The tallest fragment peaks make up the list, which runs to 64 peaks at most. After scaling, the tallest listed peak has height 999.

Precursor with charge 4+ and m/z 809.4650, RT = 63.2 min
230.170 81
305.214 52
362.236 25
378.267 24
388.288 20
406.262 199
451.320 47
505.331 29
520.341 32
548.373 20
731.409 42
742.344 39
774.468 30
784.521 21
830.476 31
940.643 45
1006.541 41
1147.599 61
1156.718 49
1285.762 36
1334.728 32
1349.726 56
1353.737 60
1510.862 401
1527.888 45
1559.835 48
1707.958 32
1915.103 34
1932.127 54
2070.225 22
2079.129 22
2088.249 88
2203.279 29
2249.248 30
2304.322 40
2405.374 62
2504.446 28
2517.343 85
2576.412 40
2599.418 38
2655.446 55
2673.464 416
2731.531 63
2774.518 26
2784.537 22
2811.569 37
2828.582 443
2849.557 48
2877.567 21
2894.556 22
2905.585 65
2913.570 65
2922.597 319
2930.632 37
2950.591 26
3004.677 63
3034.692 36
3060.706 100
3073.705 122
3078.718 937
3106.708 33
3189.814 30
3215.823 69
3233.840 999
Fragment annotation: 305.21 intact tag; 378.27 a1; 406.26 b1; 451.32 y1; 731.41 b4; 830.48 b5; 940.64 y3; 1147.60 b8; 1156.72 y5; 1285.76 y6; 1510.86 y8-NH3; 1527.89 y8; 1707.96 b10; 2070.23 y10-H2O; 2079.13 b13; 2088.25 y10; 2203.28 y11; 2304.32 y12; 2405.37 y13; 2504.45 y14; 2784.54 b17; 2811.57 y17-H2O
Top hit: [TMTpro]-TPPMVTTDQK[TMTpro]LEESEGK[TMTpro]K[TMTpro]
Estimated probability: 99%
Modified residues: a TMTpro tag on the N-terminus, a TMTpro tag on K10, a TMTpro tag on K17 and a TMTpro tag on K18 | Bond coverage: 11 of 17 | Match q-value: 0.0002 | Protein: Protein piccolo (Pclo, Q9JKS6) | Taxon: Rattus norvegicus | Observed mass: 3233.831 Da | Order not fixed by the main ion series: P2-M4, Q9-K10, L11-E12, S14-E15, G16-K17

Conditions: Sample organism: Rattus norvegicus. The sample: material: hippocampus; time: young adult (8 weeks old at start); tmt mix: ethanol gavage and water gavage rats; fraction: 5. The protease here was trypsin. Spectra from Q Exactive HF.